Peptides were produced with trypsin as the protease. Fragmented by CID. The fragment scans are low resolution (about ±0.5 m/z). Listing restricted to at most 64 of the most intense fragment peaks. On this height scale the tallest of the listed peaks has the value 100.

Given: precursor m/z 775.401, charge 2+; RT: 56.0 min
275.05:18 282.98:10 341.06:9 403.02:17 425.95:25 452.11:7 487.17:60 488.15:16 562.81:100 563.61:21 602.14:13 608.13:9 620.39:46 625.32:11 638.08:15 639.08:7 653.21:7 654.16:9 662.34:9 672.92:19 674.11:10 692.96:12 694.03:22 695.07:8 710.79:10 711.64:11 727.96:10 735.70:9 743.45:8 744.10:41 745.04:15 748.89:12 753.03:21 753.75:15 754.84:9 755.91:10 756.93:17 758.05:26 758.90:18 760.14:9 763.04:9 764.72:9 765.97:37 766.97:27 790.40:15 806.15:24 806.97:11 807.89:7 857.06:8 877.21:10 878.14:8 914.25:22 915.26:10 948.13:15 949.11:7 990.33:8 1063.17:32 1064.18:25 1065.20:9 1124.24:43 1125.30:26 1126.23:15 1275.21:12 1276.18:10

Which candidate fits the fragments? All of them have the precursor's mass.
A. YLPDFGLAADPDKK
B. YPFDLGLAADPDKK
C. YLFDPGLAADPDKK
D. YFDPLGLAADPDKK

Option D: YFDPLGLAADPDKK. Count the b and y ions that match: 14 for A, 14 for B, 16 for C and 18 for D.

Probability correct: 0.99
Labelled peaks: 275.05 y2 | 282.98 a2 | 425.95 b3 | 487.17 y4 | 488.15 y4 isotope | 562.81 y11++ | 602.14 y5 | 608.13 a5 | 620.39 y12++ | 672.92 y6 | 674.11 y6 isotope | 692.96 b6 | 744.10 y7 | 745.04 y7 isotope | 765.97 parent-H2O++ | 806.15 b7 | 806.97 b7 isotope | 857.06 y8 | 877.21 b8 | 914.25 y9 | 915.26 y9 isotope | 948.13 b9 | 949.11 b9 isotope | 1063.17 b10 | 1064.18 b10 isotope | 1124.24 y11 | 1125.30 y11 isotope | 1275.21 b12 | 1276.18 b12 isotope